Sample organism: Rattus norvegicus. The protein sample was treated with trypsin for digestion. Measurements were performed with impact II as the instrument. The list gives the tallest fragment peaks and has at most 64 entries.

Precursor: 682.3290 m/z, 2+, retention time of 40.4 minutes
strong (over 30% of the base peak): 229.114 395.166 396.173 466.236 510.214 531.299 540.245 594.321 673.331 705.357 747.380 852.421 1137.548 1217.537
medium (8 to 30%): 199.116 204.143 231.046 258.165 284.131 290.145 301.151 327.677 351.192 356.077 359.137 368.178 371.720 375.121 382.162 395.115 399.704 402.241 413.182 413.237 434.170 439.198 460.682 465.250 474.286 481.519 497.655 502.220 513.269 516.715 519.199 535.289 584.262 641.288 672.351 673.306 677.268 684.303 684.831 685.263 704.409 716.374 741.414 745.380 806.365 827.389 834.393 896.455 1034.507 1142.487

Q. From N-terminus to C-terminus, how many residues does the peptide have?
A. 11 residues.

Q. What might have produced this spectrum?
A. EPWVEEDKFGK 0.99

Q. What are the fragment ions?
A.
b3-H2O+	395.166
b3+	413.182
y5+	594.321
b5+	641.288
y6-H2O+	705.357
y7-H2O+	834.393
y9+	1137.548
b10+	1217.537

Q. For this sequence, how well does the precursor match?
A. Calculated m/z 682.3301 implies an error of -1.6 ppm.